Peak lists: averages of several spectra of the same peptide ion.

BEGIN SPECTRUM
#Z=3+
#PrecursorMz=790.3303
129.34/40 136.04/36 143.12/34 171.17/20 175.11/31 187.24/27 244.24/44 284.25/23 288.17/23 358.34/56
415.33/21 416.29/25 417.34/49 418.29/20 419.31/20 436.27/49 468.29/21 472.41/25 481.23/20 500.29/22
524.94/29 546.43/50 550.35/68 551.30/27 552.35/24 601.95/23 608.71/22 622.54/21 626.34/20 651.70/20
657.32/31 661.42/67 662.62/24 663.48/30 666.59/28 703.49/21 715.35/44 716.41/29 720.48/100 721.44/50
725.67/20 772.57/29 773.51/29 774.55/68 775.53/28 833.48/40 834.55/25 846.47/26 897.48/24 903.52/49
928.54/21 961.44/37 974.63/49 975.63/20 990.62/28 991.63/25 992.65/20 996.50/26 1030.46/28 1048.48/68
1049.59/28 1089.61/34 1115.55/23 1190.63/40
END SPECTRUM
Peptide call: RYM[Oxidation]TM[Oxidation]MDSMTDAELDSTNPK
Reliability: 0.80
Could also be: RYM[Oxidation]TMM[Oxidation]DSMTDAELDSTNPK (prob. 0.10); RYMTM[Oxidation]M[Oxidation]DSMTDAELDSTNPK (prob. 0.05)
Peaks accounted for (top candidate): b8 = 1048.48, b4-H2O = 550.35, y7 = 774.55, y6 = 661.42, y3 = 358.34, y5 = 546.43, y9 = 974.63, y8 = 903.52, y2 = 244.24, b5 = 715.35, a1 or y1-H2O = 129.34, y11 = 1190.63, b7 = 961.44, Imm-Y = 136.04, y10 = 1089.61, b8^2 = 524.94, b8-H2O = 1030.46, b8+i = 1049.59, y7+i = 775.53, y6+i = 662.62, b7^2 = 481.23, y9+i = 975.63

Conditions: Origin (species): Zea mays. Fragmentation technique: HCD. Low-resolution MS/MS; allow 0.5 m/z on fragment masses.